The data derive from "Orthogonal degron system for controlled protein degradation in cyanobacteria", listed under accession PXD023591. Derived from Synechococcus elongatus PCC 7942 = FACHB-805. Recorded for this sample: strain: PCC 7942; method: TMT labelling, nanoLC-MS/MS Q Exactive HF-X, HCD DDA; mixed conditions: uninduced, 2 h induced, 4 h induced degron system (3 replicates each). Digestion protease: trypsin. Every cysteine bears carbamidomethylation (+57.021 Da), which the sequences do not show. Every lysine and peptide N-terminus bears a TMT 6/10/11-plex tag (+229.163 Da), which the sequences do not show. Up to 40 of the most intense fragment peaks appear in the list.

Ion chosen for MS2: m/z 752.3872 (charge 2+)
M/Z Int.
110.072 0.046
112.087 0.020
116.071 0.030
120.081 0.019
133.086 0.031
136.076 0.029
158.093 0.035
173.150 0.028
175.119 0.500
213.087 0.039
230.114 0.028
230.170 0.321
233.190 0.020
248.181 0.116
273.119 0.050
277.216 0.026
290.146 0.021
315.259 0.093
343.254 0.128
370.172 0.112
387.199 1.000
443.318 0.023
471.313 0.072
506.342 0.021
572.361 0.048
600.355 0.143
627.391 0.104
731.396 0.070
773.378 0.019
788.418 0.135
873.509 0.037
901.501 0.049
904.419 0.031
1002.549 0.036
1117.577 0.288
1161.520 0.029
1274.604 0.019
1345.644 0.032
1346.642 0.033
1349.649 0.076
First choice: LQEMGITDPDR
Est. probability: 99%
Modified residues: only the fixed ones
Formula: C60[13C]4H107N16[15N]O22S
Precursor error: -0.2 ppm
Share of listed intensity explained: 83%
Bonds covered: 10 of 10
Taxon: Synechococcus elongatus
Measured neutral mass: 1502.760 Da
Residues the ladder does not order: none
Ion assignments:
m/z 175.119: y1
m/z 290.146: y2
m/z 387.199: y3
m/z 773.378: y7
m/z 904.419: y8
m/z 1161.520: y10
m/z 343.254: b1
m/z 471.313: b2
m/z 600.355: b3
m/z 731.396: b4
m/z 788.418: b5
m/z 901.501: b6
m/z 1002.549: b7
m/z 1117.577: b8
m/z 158.093: y1-NH3
m/z 273.119: y2-NH3
m/z 370.172: y3-NH3
m/z 315.259: a1
m/z 443.318: a2
m/z 572.361: a3
m/z 873.509: a6
m/z 213.087: internal-DP
m/z 112.087: Imm-R-NH3
m/z 230.170: intact tag